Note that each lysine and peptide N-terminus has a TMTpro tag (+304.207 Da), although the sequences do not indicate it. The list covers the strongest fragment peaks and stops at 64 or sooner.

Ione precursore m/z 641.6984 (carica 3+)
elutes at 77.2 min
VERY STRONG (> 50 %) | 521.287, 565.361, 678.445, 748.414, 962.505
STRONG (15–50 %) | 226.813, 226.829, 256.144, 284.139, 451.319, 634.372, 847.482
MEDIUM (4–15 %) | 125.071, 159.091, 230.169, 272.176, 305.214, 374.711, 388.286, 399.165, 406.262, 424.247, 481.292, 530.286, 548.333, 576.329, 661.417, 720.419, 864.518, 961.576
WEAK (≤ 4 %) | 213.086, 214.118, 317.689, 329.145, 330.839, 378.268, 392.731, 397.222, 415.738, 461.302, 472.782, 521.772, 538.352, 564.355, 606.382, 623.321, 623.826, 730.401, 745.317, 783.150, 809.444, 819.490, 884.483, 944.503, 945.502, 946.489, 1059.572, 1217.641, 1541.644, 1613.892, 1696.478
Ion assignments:
y1 451.32
y2 565.36
y3 678.45
y4 864.52
y5 961.58
y5^2 481.29
b1 406.26
b2 521.29
b3 634.37
b4 748.41
b5 847.48
b6 962.51
y2-NH3 548.33
y3-NH3 661.42
y5-NH3^2 472.78
b4-H2O 730.40
b6-H2O 944.50
a1 378.27
a3 606.38
a4 720.42
a5 819.49
internal-DP 213.09
internal-NV 214.12
internal-PW-CO 256.14
internal-PW 284.14
internal-NVD 329.15
internal-PWI 397.22
internal-DPW 399.17
immonium W 159.09
intact tag 305.21
b6-H2O isotope 945.50
Top hit: TDLNVDPWINK
P(correct): 0.99
Theoretical neutral mass: 1922.0759 Da
Matched intensity: 82%
Bond coverage: 10 of 10
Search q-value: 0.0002
Precursor neutral mass: 1922.073 Da

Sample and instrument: Peptides were generated by digestion with trypsin. Acquisition was done on Orbitrap Fusion Lumos.